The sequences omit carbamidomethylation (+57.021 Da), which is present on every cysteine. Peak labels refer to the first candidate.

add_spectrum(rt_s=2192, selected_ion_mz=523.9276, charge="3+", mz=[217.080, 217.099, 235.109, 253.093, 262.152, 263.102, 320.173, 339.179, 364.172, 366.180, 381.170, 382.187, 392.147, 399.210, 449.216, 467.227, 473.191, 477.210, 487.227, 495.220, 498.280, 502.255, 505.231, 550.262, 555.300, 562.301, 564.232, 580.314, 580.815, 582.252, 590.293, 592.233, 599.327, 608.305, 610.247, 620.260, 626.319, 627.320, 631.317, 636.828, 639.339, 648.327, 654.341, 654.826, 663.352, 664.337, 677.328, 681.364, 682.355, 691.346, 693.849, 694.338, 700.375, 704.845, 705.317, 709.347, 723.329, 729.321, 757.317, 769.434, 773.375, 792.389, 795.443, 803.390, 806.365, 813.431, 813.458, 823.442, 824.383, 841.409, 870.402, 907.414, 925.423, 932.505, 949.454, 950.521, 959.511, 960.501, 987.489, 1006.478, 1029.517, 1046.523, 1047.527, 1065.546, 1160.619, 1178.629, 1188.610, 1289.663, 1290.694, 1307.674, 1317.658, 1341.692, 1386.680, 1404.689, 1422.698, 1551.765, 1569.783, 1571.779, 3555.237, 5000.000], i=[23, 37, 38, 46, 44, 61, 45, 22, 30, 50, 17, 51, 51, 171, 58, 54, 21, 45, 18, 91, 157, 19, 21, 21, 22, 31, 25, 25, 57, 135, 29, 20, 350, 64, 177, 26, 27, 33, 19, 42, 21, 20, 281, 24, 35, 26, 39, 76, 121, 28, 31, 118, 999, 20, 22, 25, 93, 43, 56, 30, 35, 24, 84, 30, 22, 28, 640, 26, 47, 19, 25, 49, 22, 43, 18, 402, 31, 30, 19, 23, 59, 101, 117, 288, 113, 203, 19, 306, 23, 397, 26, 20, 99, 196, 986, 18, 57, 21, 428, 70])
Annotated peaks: 700.375 is y(6), 1422.698 is y(12), 813.458 is y(7), 950.521 is y(8), 1307.674 is y(11), 599.327 is y(5), 1289.663 is y(11)-H2O, 1065.546 is y(9), 654.341 is y(11)(2+), 1178.629 is y(10), 1404.689 is y(12)-H2O, 399.210 is y(3), 498.280 is y(4), 1047.527 is y(9)-H2O, 1160.619 is y(10)-H2O, 495.220 is internal ELDH, 795.443 is y(7)-H2O, 263.102 is b(2), 580.815 is y(10)-H2O(2+), 757.317 is b(6), 467.227 is internal DHLT, 382.187 is y(3)-NH3, 392.147 is b(3), 366.180 is internal LDH, 253.093 is internal DH, 262.152 is y(2), 729.321 is a(6), 932.505 is y(8)-H2O, 235.109 is a(2), 620.260 is b(5), 870.402 is b(7), 505.231 is b(4), 473.191 is internal DELD
Best hit: FDELDHLTTVHSR [weak, 50%] or FDEIDHLTTVHSR [weak, 50%]
These differ only by I and L, which have the same mass.

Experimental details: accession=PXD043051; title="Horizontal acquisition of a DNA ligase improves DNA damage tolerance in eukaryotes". The biological source of the sample is Adineta vaga. Sample conditions: material: whole animal soluble protein extract. The proteins had been digested by trypsin. The instrument used was timsTOF Pro.